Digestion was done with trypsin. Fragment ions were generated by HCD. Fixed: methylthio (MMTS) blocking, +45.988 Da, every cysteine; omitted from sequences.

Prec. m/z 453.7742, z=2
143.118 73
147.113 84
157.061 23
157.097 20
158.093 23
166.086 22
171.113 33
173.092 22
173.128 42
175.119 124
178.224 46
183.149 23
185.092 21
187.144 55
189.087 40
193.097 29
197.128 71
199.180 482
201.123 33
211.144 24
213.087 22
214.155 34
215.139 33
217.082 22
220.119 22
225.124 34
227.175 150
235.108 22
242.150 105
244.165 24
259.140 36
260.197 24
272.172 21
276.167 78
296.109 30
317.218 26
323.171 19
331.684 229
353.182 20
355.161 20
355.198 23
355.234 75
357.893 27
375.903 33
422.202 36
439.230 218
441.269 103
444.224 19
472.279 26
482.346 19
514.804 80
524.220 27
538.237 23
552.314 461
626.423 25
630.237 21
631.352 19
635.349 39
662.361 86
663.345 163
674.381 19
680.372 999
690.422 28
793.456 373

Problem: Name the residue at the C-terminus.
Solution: The residue is arginine (R).

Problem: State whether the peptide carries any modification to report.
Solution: No, nothing to report.

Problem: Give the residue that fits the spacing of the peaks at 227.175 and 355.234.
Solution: That is a gap of 128.059, so it matches glutamine (Q) (residue mass 128.059).

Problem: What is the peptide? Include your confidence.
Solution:
1) ILQLYTR	99%

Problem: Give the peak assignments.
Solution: 158.093 y1-NH3, 175.119 y1, 199.180 a2, 214.155 internal-LQ-CO, 227.175 b2, 242.150 internal-LQ, 259.140 y2-NH3, 276.167 y2, 331.684 y5-H2O++, 355.234 b3, 422.202 y3-NH3, 439.230 y3, 552.314 y4, 662.361 y5-H2O, 663.345 y5-NH3, 680.372 y5, 793.456 y6